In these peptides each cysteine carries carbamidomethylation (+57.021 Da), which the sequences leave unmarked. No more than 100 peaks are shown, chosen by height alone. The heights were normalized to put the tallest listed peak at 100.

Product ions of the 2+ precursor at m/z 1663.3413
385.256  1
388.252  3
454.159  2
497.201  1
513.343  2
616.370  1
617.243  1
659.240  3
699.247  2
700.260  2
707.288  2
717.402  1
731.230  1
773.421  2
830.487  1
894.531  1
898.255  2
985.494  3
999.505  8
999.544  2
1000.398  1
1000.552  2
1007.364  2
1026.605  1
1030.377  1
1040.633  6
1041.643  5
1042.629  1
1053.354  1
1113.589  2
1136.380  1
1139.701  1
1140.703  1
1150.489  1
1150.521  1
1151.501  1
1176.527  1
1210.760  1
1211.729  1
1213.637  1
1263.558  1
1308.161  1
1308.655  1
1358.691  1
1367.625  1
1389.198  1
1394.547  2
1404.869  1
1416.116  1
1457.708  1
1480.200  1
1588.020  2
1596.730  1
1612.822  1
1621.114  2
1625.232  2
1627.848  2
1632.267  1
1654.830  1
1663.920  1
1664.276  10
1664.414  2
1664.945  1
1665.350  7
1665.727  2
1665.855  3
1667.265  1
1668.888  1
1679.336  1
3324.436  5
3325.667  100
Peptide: IYEDSDADLQLQGFYEEVAVPLLTDIQLK
Estimated probability: 0.60
Also possible: something else 0.40
Fragment annotation: 388.252 (y3), 616.370 (y5), 717.402 (y6), 830.487 (y7), 1040.633 (y9), 1041.643 (y9 13C), 1139.701 (y10), 1140.703 (y10 13C), 1150.489 (b10), 1151.501 (b10 13C), 1210.760 (y11), 1263.558 (b11), 1654.830 (prec-NH3^2+), 3325.667 (prec)

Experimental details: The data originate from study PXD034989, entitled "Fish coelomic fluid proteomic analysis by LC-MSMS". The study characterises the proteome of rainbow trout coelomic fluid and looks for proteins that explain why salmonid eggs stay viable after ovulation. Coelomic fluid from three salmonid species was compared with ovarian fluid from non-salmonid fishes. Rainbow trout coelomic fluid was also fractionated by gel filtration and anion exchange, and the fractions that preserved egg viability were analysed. Digestion enzyme: trypsin. The mass spectrometer was timsTOF Pro.